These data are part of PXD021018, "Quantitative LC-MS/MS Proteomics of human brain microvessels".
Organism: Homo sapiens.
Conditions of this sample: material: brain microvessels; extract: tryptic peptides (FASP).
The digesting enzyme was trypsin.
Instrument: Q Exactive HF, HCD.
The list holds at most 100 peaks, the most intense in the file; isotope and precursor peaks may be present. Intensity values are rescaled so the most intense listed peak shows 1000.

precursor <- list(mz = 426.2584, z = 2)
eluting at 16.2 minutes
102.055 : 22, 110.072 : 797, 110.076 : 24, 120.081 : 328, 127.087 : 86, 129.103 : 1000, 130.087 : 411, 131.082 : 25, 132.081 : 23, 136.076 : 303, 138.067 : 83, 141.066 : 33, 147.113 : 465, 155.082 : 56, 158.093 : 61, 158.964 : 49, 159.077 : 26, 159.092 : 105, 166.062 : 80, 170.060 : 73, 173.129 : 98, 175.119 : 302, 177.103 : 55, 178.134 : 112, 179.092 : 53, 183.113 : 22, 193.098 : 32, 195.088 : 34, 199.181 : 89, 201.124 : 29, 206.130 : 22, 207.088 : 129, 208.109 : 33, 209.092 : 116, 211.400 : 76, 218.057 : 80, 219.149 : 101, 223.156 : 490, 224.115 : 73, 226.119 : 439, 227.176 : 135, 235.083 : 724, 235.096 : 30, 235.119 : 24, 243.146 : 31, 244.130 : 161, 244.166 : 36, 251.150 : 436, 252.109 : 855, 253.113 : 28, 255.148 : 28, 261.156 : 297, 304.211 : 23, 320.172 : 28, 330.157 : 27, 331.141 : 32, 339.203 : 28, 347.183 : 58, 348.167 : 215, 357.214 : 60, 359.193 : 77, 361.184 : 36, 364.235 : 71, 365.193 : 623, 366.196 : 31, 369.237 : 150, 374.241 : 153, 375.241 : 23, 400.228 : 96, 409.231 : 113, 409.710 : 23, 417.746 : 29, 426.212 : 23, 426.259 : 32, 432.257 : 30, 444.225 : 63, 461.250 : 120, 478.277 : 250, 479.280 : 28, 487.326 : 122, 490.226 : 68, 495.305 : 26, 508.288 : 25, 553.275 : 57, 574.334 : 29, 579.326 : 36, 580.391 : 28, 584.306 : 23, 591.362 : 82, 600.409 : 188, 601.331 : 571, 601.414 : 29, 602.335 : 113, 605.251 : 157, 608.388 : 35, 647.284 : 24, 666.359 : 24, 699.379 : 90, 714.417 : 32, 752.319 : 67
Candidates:
  NHLILNK - high
Modifications: none | Elemental formula: C38H66N12O10 | Mass error: -0.3 ppm | Share of listed intensity explained: 62% | Protein: Matrin-3 (MATR3, P43243) | Location: 427-433 | Neutral mass: 850.502 Da | Cleavage: one end was not made by the enzyme | Residues the ladder does not order: none
Fragment matches:
m/z 110.072: Imm-H
m/z 129.103: y(1)-H2O+
m/z 130.087: y(1)-NH3+
m/z 147.113: y(1)+
m/z 199.181: LI-CO internal
m/z 223.156: HL-CO internal
m/z 224.115: a(2)+
m/z 227.176: LI internal
m/z 235.083: b(2)-NH3+
m/z 243.146: y(2)-H2O+
m/z 244.130: y(2)-NH3+
m/z 244.166: y(4)++
m/z 251.150: HL internal
m/z 252.109: b(2)+
m/z 253.113: b(2)+ isotope
m/z 261.156: y(2)+
m/z 347.183: b(3)-H2O+
m/z 348.167: b(3)-NH3+
m/z 357.214: y(3)-NH3+
m/z 364.235: HLI internal
m/z 365.193: b(3)+
m/z 366.196: b(3)+ isotope
m/z 369.237: y(6)++
m/z 374.241: y(3)+
m/z 375.241: y(3)+ isotope
m/z 417.746: prec-NH3++
m/z 426.259: prec++
m/z 461.250: b(4)-NH3+
m/z 478.277: b(4)+
m/z 479.280: b(4)+ isotope
m/z 487.326: y(4)+
m/z 574.334: b(5)-NH3+
m/z 591.362: b(5)+
m/z 600.409: y(5)+
m/z 601.414: y(5)+ isotope